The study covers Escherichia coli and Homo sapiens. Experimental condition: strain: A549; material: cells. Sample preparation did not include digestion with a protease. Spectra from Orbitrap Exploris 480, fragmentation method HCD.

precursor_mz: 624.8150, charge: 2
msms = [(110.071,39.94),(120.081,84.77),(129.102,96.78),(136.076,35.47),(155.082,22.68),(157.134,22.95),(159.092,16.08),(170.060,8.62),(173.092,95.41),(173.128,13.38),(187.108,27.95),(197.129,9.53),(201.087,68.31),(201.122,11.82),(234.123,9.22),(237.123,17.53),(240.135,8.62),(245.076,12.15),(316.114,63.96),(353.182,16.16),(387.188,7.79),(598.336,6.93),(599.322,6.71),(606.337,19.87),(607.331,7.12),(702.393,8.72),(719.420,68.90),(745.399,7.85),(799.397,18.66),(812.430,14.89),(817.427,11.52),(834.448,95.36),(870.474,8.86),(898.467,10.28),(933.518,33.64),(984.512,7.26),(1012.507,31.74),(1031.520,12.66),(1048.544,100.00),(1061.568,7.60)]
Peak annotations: 237.123 [y2], 606.337 [y5], 719.420 [y6], 834.448 [y7], 933.518 [y8], 1048.544 [y9], 201.087 [b2], 316.114 [b3], 799.397 [b7], 898.467 [b8], 1012.507 [b9], 702.393 [y6-NH3], 817.427 [y7-NH3], 1031.520 [y9-NH3], 173.092 [a2], 870.474 [a8], 984.512 [a9], 245.076 [internal ED], 120.081 [Imm-F]
Hits:
  AEDVDLRVNFA: 0.99
PTMs: none
Formula: C54H85N15O19
Protein's organism: Homo sapiens